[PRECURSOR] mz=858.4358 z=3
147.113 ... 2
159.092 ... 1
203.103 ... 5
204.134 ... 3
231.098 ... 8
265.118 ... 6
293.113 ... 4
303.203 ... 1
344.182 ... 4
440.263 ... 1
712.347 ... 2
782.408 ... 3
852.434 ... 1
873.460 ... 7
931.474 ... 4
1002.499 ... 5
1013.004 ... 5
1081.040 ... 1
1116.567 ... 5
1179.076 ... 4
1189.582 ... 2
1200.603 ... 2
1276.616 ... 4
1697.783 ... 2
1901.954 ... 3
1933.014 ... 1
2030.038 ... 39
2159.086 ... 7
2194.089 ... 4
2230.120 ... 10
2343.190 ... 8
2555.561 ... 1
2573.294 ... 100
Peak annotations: 147.113 y(1); 2030.038 y(18); 2159.086 y(19); 2230.120 y(20); 2343.190 y(21); 231.098 b(2); 344.182 b(3); 931.474 b(17)++; 1013.004 b(18)++; 203.103 a(2); 852.434 precursor-H2O+++; 2573.294 precursor
Top candidate: TELAEPIAIRPTSETVMYPAYAK plus a sodium ion in place of a proton (+21.982 Da), site not determined
Confidence: uncertain, 40%

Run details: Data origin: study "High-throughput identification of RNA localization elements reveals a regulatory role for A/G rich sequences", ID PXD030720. The sample analysed here came from Mus musculus. Experimental condition: material: RNA pull-down eluate from differentiated neuronal cell lysate; extract: desthiobiotinylated RNA affinity purification. Protein cleavage by trypsin. Spectra were acquired on Q Exactive HF. Note that fragments of known charge are reported as if singly charged.